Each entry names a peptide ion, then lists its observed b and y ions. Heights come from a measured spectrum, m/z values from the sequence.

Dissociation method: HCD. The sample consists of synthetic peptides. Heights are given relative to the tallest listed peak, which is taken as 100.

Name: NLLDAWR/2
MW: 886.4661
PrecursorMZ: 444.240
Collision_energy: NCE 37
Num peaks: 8
175.119 45 y(1)
228.134 16 b(2)
341.218 5 b(3)
361.198 12 y(2)
432.235 100 y(3)
547.262 69 y(4)
660.346 77 y(5)
773.430 5 y(6)

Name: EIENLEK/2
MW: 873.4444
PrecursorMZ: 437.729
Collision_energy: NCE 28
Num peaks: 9
147.113 30 y(1)
243.134 9 b(2)
276.155 34 y(2)
316.666 2 y(5)++
373.208 3 y(6)++
389.239 26 y(3)
503.282 55 y(4)
632.325 100 y(5)
745.409 5 y(6)

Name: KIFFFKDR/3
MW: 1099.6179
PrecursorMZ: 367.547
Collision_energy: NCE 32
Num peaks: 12
175.119 64 y(1)
283.158 12 y(4)++
290.146 48 y(2)
356.692 21 y(5)++
389.255 5 b(3)
418.241 79 y(3)
430.227 26 y(6)++
486.769 8 y(7)++
536.323 3 b(4)
565.309 100 y(4)
712.378 98 y(5)
859.446 41 y(6)

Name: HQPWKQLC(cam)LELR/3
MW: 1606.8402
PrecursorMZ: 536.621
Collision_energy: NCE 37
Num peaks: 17
175.119 38 y(1)
266.125 100 b(2)
288.203 72 y(2)
345.684 2 y(5)++
403.209 3 b(6)++
417.246 22 y(3)
459.751 2 b(7)++
530.330 43 y(4)
549.257 10 b(4)
623.342 7 y(9)++
671.869 13 y(10)++
677.352 5 b(5)
690.360 88 y(5)
803.444 82 y(6)
931.503 72 y(7)
1059.598 42 y(8)
1245.677 10 y(9)

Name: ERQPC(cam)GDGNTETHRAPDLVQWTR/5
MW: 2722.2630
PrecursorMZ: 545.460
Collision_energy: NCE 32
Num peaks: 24
175.119 28 y(1)
276.167 15 y(2)
286.151 17 b(2)
414.210 57 b(3)
460.249 6 y(11)+++
462.246 59 y(3)
590.305 100 y(4)
621.341 23 y(10)++
627.650 25 y(16)+++
641.278 36 b(17)+++
665.993 6 y(17)+++
685.000 33 y(18)+++
689.373 22 y(5)
689.871 30 y(11)++
738.343 4 y(19)+++
740.394 49 y(12)++
802.457 23 y(6)
804.916 29 y(13)++
855.440 23 y(14)++
912.461 6 y(15)++
940.972 16 y(16)++
961.414 18 b(17)++
1014.537 14 y(8)
1085.574 4 y(9)

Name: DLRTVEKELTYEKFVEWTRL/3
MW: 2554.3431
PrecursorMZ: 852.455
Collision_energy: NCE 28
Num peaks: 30
132.102 9 y(1)
229.118 11 b(2)
288.203 6 y(2)
385.219 9 b(3)
389.251 9 y(3)
486.267 15 b(4)
539.806 11 y(8)++
542.803 9 b(9)++
575.330 34 y(4)
585.336 11 b(5)
593.327 6 b(10)++
674.859 9 b(11)++
685.859 11 y(10)++
704.373 38 y(5)
714.378 23 b(6)
736.383 11 y(11)++
739.380 21 b(12)++
792.925 13 y(12)++
803.441 100 y(6)
842.473 13 b(7)
876.962 19 b(14)++
926.496 11 b(15)++
950.509 74 y(7)
971.516 17 b(8)
991.017 9 b(16)++
1078.604 30 y(8)
1084.600 11 b(9)
1185.647 9 b(10)
1207.647 17 y(9)
1370.710 6 y(10)